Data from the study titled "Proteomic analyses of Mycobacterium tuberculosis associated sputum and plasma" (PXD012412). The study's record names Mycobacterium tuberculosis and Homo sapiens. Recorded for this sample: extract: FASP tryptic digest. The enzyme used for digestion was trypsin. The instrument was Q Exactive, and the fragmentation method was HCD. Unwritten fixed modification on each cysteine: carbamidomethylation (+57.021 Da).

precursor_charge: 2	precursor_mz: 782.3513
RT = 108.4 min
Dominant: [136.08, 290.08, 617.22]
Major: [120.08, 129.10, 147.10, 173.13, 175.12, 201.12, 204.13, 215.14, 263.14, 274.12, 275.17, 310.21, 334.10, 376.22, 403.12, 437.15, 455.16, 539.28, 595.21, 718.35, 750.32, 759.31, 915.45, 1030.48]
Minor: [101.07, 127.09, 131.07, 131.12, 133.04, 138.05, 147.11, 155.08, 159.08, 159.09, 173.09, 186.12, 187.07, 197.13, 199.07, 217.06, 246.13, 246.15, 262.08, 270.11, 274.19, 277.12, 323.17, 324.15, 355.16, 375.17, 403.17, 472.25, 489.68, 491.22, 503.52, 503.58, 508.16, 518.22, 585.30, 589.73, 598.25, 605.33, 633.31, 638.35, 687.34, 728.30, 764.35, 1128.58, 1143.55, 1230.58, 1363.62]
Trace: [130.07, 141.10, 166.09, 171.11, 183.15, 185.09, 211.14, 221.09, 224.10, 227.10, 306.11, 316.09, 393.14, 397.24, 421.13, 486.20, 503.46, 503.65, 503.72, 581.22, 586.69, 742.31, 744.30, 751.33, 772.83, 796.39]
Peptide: DAM[Oxidation]SLDGGYVYTAGK, 99%
Mods: oxidation on M3 | Calculated monoisotopic mass: 1562.6923 Da | Backbone bonds with an ion: 11 of 14 | Taxon: Homo sapiens
Fragment matches:
136.08,Y immonium
539.28,y5
915.45,y9
376.22,y4
1030.48,y10
334.10,b3
129.10,y1-18
275.17,y3
204.13,y2
187.07,b2
1143.55,y11
1230.58,y12
147.11,y1
186.12,y2-18
159.08,a2
638.35,y6
270.11,b3-64
421.13,b4
393.14,DGGY internal
306.11,a3
316.09,b3-18